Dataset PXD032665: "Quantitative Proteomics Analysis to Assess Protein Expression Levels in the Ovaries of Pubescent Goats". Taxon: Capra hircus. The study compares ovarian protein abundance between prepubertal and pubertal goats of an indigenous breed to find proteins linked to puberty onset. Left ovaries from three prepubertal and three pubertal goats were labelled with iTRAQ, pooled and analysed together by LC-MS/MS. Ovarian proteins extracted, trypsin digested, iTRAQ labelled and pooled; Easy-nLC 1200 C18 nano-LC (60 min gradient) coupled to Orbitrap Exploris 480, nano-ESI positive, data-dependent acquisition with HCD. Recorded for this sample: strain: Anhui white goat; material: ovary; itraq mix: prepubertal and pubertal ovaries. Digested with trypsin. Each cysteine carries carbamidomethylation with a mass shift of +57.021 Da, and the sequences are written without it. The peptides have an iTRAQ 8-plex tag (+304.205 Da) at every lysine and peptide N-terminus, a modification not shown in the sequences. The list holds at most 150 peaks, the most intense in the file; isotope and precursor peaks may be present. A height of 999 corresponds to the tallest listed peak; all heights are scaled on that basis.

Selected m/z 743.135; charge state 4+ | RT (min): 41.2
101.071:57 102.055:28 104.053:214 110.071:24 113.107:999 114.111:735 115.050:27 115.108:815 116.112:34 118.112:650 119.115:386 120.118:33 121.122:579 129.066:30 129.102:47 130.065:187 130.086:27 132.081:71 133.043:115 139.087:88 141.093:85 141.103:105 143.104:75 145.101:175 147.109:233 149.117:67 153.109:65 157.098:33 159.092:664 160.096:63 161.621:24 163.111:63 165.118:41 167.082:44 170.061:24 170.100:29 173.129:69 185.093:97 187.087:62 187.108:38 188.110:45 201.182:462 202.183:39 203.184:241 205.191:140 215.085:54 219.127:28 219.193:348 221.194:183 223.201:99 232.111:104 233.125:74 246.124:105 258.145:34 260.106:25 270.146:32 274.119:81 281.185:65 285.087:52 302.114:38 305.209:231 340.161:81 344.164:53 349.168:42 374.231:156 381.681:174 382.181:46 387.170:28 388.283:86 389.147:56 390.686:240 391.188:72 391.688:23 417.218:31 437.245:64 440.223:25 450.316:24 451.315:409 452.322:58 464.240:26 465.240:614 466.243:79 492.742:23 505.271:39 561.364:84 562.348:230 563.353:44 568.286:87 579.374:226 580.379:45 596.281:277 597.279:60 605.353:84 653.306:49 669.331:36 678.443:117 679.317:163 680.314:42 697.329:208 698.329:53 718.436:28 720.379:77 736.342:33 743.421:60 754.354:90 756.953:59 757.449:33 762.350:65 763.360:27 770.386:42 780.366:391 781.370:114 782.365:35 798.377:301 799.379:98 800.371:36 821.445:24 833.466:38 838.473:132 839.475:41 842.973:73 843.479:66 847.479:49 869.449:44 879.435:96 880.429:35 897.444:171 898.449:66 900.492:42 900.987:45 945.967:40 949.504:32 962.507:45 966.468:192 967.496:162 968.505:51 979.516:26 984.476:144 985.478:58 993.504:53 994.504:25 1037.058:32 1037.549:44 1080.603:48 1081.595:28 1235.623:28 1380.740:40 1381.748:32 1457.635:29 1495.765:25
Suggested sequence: CMTTVSWDGDKLECVQK - 0.99
Modifications: only the fixed ones
Formula: C106[13C]21H209N32[15N]3O39S3
Share of listed intensity explained: 66%
Bond coverage: 14 of 16
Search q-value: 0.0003
Neutral mass: 2968.511 Da
Identified fragments: 451.315 y1, 579.374 y2, 678.443 y3, 838.473 y4, 1080.603 y6, 756.953 y7++, 842.973 y9++, 900.492 y10++, 1037.058 y12++, 465.240 b1, 596.281 b2, 697.329 b3, 798.377 b4, 897.444 b5, 984.476 b6, 1457.635 b10, 561.364 y2-H2O, 562.348 y2-NH3, 821.445 y4-NH3, 949.504 y5-H2O, 679.317 b3-H2O, 780.366 b4-H2O, 879.435 b5-H2O, 966.468 b6-H2O, 993.504 b12-NH3++, 437.245 a1, 568.286 a2, 669.331 a3, 770.386 a4, 869.449 a5, 187.108 int VS, 232.111 int CV-CO, 246.124 int SW-CO, 260.106 int CV, 274.119 int SW, 302.114 int WD, 389.147 int SWD, 605.353 int GDK, 718.436 int GDKL, 720.379 int DGDK, 101.071 Imm-Q, 102.055 Imm-E, 104.053 Imm-M, 133.043 Imm-C(cam), 159.092 Imm-W, 305.209 cleaved tag, 113.107 reporter ion, 114.111 reporter ion, 115.108 reporter ion, 116.112 reporter ion, 118.112 reporter ion, 119.115 reporter ion, 120.118 reporter ion, 121.122 reporter ion, 160.096 Imm-W isotope, 452.322 y1 isotope, 466.243 b1 isotope, 563.353 y2-NH3 isotope, 580.379 y2 isotope, 597.279 b2 isotope, 680.314 b3-H2O isotope, 698.329 b3 isotope, 757.449 y7++ isotope, 781.370 b4-H2O isotope, 799.379 b4 isotope, 839.475 y4 isotope, 843.479 y9++ isotope, 898.449 b5 isotope, 900.987 y10++ isotope, 985.478 b6 isotope